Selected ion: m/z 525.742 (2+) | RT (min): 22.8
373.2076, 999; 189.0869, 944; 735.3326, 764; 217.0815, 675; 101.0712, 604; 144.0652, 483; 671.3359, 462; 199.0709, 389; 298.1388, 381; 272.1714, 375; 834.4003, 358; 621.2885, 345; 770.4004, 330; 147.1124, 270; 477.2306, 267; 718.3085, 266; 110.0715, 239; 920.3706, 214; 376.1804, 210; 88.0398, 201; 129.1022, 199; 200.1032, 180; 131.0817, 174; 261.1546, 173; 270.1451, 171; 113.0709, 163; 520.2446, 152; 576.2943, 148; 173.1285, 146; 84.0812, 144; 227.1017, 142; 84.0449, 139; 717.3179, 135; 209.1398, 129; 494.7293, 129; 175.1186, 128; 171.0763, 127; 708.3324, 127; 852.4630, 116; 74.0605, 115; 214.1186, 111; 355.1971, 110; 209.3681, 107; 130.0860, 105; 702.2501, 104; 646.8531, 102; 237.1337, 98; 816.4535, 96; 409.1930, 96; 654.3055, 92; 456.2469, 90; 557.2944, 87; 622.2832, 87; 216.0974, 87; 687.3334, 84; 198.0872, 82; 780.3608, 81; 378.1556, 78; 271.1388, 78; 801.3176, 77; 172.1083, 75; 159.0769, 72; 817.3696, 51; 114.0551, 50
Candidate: DTVNTM[Oxidation]PEK
Reliability: secure
Molecular formula: C42H71N11O18S | Calculated mass: 1049.4699 Da | Explained intensity: 60% | Cleavages seen: 6 of 8 | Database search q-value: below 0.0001 | From protein: Transaldolase (tal, A0A9R0NVB3) | Residues: 290-298 | Species: Amycolatopsis mediterranei
Marked peaks:
373.2076, 999 <y3+>; 189.0869, 944 <a2+>; 735.3326, 764 <y6+>; 217.0815, 675 <b2+>; 101.0712, 604 <?>; 144.0652, 483 <?>; 671.3359, 462 <y6-CH4SO+>; 199.0709, 389 <b2-H2O+>; 298.1388, 381 <b3-H2O+>; 272.1714, 375 <?>; 834.4003, 358 <y7+>; 621.2885, 345 <y5+>; 770.4004, 330 <y7-CH4SO+>; 147.1124, 270 <y1+>; 477.2306, 267 <?>; 718.3085, 266 <y6-NH3+>; 110.0715, 239 <?>; 920.3706, 214 <?>; 376.1804, 210 <?>; 88.0398, 201 <a1+>; 129.1022, 199 <y1-H2O+>; 200.1032, 180 <?>; 131.0817, 174 <?>; 261.1546, 173 <?>; 270.1451, 171 <?>; 113.0709, 163 <?>; 520.2446, 152 <y4+>; 576.2943, 148 <?>; 173.1285, 146 <?>; 84.0812, 144 <K-NH3 immonium>; 227.1017, 142 <int PE>; 84.0449, 139 <E-H2O immonium>; 717.3179, 135 <y6-H2O+>; 209.1398, 129 <?>; 494.7293, 129 <?>; 175.1186, 128 <?>; 171.0763, 127 <?>; 708.3324, 127 <?>; 852.4630, 116 <?>; 74.0605, 115 <T immonium>; 214.1186, 111 <int VN>; 355.1971, 110 <y3-H2O+>; 209.3681, 107 <?>; 130.0860, 105 <y1-NH3+>; 702.2501, 104 <?>; 646.8531, 102 <?>; 237.1337, 98 <?>; 816.4535, 96 <?>; 409.1930, 96 <y7-NH3++>; 654.3055, 92 <?>; 456.2469, 90 <y4-CH4SO+>; 557.2944, 87 <y5-CH4SO+>; 622.2832, 87 <?>; 216.0974, 87 <int NT>; 687.3334, 84 <?>; 198.0872, 82 <int NT-H2O>; 780.3608, 81 <?>; 378.1556, 78 <?>; 271.1388, 78 <?>; 801.3176, 77 <?>; 172.1083, 75 <?>; 159.0769, 72 <?>; 817.3696, 51 <y7-NH3+>; 114.0551, 50 <?>

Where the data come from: The sample under study is from Amycolatopsis mediterranei S699. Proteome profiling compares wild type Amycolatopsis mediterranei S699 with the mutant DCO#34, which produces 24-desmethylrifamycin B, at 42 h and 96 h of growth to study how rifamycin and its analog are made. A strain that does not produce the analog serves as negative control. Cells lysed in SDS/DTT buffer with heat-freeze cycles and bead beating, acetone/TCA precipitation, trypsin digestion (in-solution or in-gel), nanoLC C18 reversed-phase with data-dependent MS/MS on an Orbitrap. Digestion enzyme: trypsin. Which instrument? Q Exactive.